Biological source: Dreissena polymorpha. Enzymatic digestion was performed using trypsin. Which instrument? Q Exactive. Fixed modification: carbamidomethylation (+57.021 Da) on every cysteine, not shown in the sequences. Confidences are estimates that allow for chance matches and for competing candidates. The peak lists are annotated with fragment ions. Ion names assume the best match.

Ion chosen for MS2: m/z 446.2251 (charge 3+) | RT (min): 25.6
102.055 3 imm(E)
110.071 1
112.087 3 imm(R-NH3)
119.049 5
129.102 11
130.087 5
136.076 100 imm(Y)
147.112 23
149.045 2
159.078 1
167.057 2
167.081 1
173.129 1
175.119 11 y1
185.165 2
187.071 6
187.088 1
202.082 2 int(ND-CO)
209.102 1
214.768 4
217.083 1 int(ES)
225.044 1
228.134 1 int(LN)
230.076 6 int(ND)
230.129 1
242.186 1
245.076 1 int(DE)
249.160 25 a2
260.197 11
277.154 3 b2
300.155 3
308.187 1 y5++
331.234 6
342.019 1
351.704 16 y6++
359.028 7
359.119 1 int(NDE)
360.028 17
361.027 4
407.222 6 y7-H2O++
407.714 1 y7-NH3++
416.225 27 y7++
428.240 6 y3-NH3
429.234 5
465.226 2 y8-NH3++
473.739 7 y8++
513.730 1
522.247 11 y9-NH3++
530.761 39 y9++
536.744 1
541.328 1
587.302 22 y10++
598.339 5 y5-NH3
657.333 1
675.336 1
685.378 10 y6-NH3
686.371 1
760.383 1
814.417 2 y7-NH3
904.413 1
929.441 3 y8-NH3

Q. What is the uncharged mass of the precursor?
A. The calculation (m/z − 1.00728) × 3 returns 1335.653 Da.

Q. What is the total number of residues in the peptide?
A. 11 amino acid residues.

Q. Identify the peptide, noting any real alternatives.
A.
  YLNDESGLNRR [99%]

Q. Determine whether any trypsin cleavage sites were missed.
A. 1 (after R10).